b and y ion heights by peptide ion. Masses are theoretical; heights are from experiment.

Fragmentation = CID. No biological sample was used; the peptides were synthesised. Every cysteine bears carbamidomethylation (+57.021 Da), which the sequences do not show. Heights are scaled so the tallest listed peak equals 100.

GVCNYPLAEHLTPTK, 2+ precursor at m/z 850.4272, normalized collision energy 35
• 248.16/1 (y2)
• 317.13/2 (b3)
• 345.21/15 (y3)
• 413.23/1 (y7^2)
• 431.17/1 (b4)
• 446.26/9 (y4)
• 505.29/1 (y9^2)
• 559.34/3 (y5)
• 571.26/2 (b10^2)
• 594.23/18 (b5)
• 627.80/1 (b11^2)
• 635.35/2 (y11^2)
• 678.32/1 (b12^2)
• 691.29/2 (b6)
• 692.37/8 (y12^2)
• 696.40/10 (y6)
• 772.38/38 (y13^2)
• 777.37/2 (b14^2)
• 804.37/3 (b7)
• 825.45/12 (y7)
• 875.41/3 (b8)
• 896.48/10 (y8)
• 1004.45/3 (b9)
• 1009.57/5 (y9)
• 1106.62/100 (y10)
• 1141.51/2 (b10)
• 1254.59/14 (b11)
• 1269.68/12 (y11)
• 1355.64/25 (b12)
• 1543.76/1 (y13)
• 1553.74/1 (b14)

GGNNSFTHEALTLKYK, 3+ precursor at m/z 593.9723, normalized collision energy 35
• 229.09/6 (b3)
• 276.18/1 (y4^2)
• 310.18/7 (y2)
• 326.71/12 (y5^2)
• 343.14/7 (b4)
• 383.25/8 (y6^2)
• 408.18/1 (b8^2)
• 418.77/11 (y7^2)
• 430.17/4 (b5)
• 438.27/11 (y3)
• 472.70/5 (b9^2)
• 483.29/6 (y8^2)
• 508.22/12 (b10^2)
• 551.36/26 (y4)
• 564.76/11 (b11^2)
• 577.24/31 (b6)
• 602.34/22 (y10^2)
• 615.28/7 (b12^2)
• 652.40/46 (y5)
• 671.82/3 (b13^2)
• 675.87/65 (y11^2)
• 678.28/1 (b7)
• 719.39/100 (y12^2)
• 735.87/3 (b14^2)
• 765.49/22 (y6)
• 776.41/73 (y13^2)
• 815.34/6 (b8)
• 817.40/16 (b15^2)
• 833.43/35 (y14^2)
• 836.52/5 (y7)
• 861.94/1 (y15^2)
• 944.39/4 (b9)
• 965.57/3 (y8)
• 1015.42/7 (b10)
• 1102.63/1 (y9)
• 1128.51/1 (b11)
• 1229.55/1 (b12)
• 1342.64/1 (b13)
• 1350.74/1 (y11)
• 1437.77/1 (y12)

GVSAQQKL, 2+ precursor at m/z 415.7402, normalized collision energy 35
• 132.10/7 (y1)
• 157.10/24 (b2)
• 244.13/7 (b3)
• 258.66/1 (y4^2)
• 260.20/8 (y2)
• 294.18/1 (y5^2)
• 315.17/5 (b4)
• 337.70/36 (y6^2)
• 350.19/22 (b7^2)
• 387.23/1 (y7^2)
• 388.26/8 (y3)
• 443.22/5 (b5)
• 516.31/15 (y4)
• 571.28/8 (b6)
• 587.35/12 (y5)
• 674.38/100 (y6)
• 699.38/29 (b7)
• 773.45/1 (y7)